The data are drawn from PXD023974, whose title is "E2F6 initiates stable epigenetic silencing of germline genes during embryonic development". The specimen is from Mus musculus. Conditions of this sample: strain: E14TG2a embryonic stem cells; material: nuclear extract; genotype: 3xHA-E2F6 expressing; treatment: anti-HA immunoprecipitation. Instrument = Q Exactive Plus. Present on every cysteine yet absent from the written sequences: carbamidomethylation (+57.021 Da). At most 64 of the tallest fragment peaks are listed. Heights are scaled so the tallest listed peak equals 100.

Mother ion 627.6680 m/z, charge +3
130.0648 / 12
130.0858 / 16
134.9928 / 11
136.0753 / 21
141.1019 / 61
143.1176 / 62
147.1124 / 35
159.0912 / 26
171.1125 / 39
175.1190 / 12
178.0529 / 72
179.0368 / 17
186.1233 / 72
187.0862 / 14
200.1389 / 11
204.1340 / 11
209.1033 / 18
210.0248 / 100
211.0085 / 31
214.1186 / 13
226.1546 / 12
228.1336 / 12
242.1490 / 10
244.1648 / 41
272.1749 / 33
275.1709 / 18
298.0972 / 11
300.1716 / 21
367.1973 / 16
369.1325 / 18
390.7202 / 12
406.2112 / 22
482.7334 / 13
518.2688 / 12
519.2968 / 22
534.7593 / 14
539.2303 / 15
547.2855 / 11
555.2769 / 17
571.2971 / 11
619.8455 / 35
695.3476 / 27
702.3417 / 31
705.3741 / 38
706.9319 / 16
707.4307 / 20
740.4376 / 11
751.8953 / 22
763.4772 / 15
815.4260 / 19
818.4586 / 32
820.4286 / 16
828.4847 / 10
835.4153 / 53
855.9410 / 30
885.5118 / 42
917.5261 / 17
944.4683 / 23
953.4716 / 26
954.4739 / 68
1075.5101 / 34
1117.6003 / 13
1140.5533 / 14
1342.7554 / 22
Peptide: AVAHCPKAEVLWLMGAK (confidence 99%)
PTMs: only the fixed ones; Share of listed intensity explained: 33%; Protein match: Pre-mRNA-processing factor 6 (Prpf6, Q91YR7); Residues: 600-616; Organism: Mus musculus; Precursor neutral mass: 1879.982 Da; Stretches of unproven order: A1-V2, P6-K7, G15-A16
Identified fragments:
* 130.0858 = y1-NH3+
* 143.1176 = a2+
* 147.1124 = y1+
* 159.0912 = imm. W
* 171.1125 = b2+
* 200.1389 = y2-H2O+
* 242.1490 = b3+
* 275.1709 = y3+
* 369.1325 = int(AHC)
* 406.2112 = y4+
* 482.7334 = b9++
* 519.2968 = y5+
* 547.2855 = y14+++
* 705.3741 = y6+
* 751.8953 = y13++
* 818.4586 = y7+
* 820.4286 = y14++
* 835.4153 = b8+
* 855.9410 = y15++
* 917.5261 = y8+
* 1117.6003 = y10+
* 1342.7554 = y12+